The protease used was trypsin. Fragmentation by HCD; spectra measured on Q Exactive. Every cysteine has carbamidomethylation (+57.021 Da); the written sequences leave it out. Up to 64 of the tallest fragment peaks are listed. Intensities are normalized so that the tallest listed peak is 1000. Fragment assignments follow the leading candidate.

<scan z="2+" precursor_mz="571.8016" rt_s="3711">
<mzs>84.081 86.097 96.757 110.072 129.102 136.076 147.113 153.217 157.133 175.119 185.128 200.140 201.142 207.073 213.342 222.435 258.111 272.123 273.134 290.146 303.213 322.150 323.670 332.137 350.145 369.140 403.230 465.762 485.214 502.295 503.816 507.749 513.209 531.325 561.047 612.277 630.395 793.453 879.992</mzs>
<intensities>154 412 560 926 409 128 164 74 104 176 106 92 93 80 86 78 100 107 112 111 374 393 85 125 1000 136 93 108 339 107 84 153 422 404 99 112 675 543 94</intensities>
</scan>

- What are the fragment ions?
  147.113 [y1 +K], 303.213 [y2 +R], 531.325 [y4 +LD], 630.395 [y5 +V], 793.453 [y6 +Y], 465.762 [y7^2 +H], 350.145 [b3 +(pyro)-QTH], 513.209 [b4 +Y], 612.277 [b5 +V], 129.102 [y1-H2O], 332.137 [b3-H2O], 322.150 [a3], 485.214 [a4], 84.081 [imm. K-NH3], 86.097 [imm. L/I], 110.072 [imm. H], 136.076 [imm. Y]

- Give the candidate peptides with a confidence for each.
  (pyro)-QTHYVLDRK - very high, 99%

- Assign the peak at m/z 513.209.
  The m/z 513.209 peak is b4, meaning the first 4 residues (QTHY), charge 1+.

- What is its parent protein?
  Lipoxygenase domain-containing protein (TRIADDRAFT_63720, B3RR87, Trichoplax adhaerens), residues 145 to 153.